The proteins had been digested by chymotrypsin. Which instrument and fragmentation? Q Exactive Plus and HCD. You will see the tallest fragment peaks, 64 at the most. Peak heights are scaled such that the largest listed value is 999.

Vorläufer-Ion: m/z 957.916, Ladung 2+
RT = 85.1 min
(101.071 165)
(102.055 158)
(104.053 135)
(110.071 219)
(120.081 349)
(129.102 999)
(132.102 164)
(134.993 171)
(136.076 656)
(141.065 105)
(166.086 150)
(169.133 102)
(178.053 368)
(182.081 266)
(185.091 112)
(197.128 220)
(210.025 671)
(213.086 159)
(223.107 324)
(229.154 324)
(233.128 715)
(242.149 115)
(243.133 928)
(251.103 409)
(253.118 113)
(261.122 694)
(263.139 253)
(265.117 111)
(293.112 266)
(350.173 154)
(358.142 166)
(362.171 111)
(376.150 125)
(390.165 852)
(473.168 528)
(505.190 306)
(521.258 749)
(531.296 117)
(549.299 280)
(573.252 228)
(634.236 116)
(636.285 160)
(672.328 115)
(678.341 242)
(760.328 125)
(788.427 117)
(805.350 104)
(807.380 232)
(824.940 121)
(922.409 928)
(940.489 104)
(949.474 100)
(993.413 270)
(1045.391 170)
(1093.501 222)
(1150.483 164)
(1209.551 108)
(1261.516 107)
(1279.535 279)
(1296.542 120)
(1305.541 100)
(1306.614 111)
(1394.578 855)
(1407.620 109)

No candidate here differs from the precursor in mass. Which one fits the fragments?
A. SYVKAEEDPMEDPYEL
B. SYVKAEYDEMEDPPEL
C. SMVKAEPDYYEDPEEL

SYVKAEEDPMEDPYEL, candidate A.

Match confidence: near certain, 99%
Matched peaks: 102.055 -> imm(E), 104.053 -> imm(M), 132.102 -> y1, 136.076 -> imm(Y), 223.107 -> a2, 243.133 -> y2-H2O, 251.103 -> b2, 350.173 -> b3, 358.142 -> internal PME, 376.150 -> internal DPY, 390.165 -> internal PYE, 473.168 -> internal EDPM, 505.190 -> internal EDPY, 521.258 -> y4, 531.296 -> b5-H2O, 549.299 -> b5, 636.285 -> y5, 678.341 -> b6, 807.380 -> b7, 922.409 -> b8, 993.413 -> y8, 1150.483 -> b10, 1261.516 -> b11-H2O, 1279.535 -> b11, 1394.578 -> b12